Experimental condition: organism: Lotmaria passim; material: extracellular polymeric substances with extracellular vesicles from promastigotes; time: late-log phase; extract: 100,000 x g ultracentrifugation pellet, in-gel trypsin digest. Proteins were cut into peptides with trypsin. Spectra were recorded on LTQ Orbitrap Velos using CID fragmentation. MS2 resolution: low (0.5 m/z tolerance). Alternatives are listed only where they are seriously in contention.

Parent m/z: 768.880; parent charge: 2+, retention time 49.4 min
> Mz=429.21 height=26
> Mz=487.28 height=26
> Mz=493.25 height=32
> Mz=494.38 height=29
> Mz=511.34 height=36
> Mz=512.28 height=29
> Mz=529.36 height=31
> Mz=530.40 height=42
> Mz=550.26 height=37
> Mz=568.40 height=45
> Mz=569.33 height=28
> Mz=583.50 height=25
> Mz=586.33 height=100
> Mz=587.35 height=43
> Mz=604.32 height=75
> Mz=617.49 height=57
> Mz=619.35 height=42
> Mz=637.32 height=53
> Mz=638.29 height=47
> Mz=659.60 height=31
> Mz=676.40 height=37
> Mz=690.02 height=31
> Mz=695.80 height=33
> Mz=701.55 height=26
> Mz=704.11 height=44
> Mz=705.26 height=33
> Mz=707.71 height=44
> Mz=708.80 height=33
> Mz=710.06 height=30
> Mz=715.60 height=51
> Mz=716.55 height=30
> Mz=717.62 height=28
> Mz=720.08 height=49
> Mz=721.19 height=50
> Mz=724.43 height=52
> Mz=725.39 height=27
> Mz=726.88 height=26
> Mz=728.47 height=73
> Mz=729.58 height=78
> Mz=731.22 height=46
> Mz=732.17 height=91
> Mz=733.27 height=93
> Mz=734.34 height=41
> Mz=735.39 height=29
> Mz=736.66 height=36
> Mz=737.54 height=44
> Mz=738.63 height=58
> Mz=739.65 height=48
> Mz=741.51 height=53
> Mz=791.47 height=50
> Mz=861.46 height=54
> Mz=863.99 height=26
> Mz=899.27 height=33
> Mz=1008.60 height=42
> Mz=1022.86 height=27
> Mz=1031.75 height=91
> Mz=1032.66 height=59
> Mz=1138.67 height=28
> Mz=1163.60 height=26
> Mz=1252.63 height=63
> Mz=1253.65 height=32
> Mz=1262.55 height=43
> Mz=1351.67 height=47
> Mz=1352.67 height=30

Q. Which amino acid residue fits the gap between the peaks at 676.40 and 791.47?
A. The residue mass of aspartate (D) is 115.03, which matches the gap of 115.07.

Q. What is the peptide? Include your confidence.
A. GKVDEFDEGSVVQK
How sure: almost certain, 99%

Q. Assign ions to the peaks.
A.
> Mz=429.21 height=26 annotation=?
> Mz=487.28 height=26 annotation=?
> Mz=493.25 height=32 annotation=?
> Mz=494.38 height=29 annotation=?
> Mz=511.34 height=36 annotation=b(5)-H2O+
> Mz=512.28 height=29 annotation=?
> Mz=529.36 height=31 annotation=b(5)+
> Mz=530.40 height=42 annotation=?
> Mz=550.26 height=37 annotation=?
> Mz=568.40 height=45 annotation=?
> Mz=569.33 height=28 annotation=?
> Mz=583.50 height=25 annotation=?
> Mz=586.33 height=100 annotation=?
> Mz=587.35 height=43 annotation=?
> Mz=604.32 height=75 annotation=?
> Mz=617.49 height=57 annotation=y(6)+
> Mz=619.35 height=42 annotation=?
> Mz=637.32 height=53 annotation=?
> Mz=638.29 height=47 annotation=?
> Mz=659.60 height=31 annotation=?
> Mz=676.40 height=37 annotation=b(6)+
> Mz=690.02 height=31 annotation=?
> Mz=695.80 height=33 annotation=?
> Mz=701.55 height=26 annotation=?
> Mz=704.11 height=44 annotation=?
> Mz=705.26 height=33 annotation=?
> Mz=707.71 height=44 annotation=?
> Mz=708.80 height=33 annotation=?
> Mz=710.06 height=30 annotation=?
> Mz=715.60 height=51 annotation=?
> Mz=716.55 height=30 annotation=?
> Mz=717.62 height=28 annotation=?
> Mz=720.08 height=49 annotation=?
> Mz=721.19 height=50 annotation=?
> Mz=724.43 height=52 annotation=?
> Mz=725.39 height=27 annotation=?
> Mz=726.88 height=26 annotation=?
> Mz=728.47 height=73 annotation=?
> Mz=729.58 height=78 annotation=?
> Mz=731.22 height=46 annotation=?
> Mz=732.17 height=91 annotation=?
> Mz=733.27 height=93 annotation=?
> Mz=734.34 height=41 annotation=?
> Mz=735.39 height=29 annotation=?
> Mz=736.66 height=36 annotation=?
> Mz=737.54 height=44 annotation=?
> Mz=738.63 height=58 annotation=?
> Mz=739.65 height=48 annotation=?
> Mz=741.51 height=53 annotation=?
> Mz=791.47 height=50 annotation=b(7)+
> Mz=861.46 height=54 annotation=y(8)+
> Mz=863.99 height=26 annotation=?
> Mz=899.27 height=33 annotation=?
> Mz=1008.60 height=42 annotation=y(9)+
> Mz=1022.86 height=27 annotation=?
> Mz=1031.75 height=91 annotation=?
> Mz=1032.66 height=59 annotation=?
> Mz=1138.67 height=28 annotation=?
> Mz=1163.60 height=26 annotation=b(11)+
> Mz=1252.63 height=63 annotation=y(11)+
> Mz=1253.65 height=32 annotation=y(11)+ M+1
> Mz=1262.55 height=43 annotation=b(12)+
> Mz=1351.67 height=47 annotation=y(12)+
> Mz=1352.67 height=30 annotation=y(12)+ M+1

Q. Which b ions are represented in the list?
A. b5, b6, b7, b11 and b12.

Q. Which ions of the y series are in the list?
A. y6, y8, y9, y11 and y12.

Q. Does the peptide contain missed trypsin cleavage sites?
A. The peptide has 1, after K2.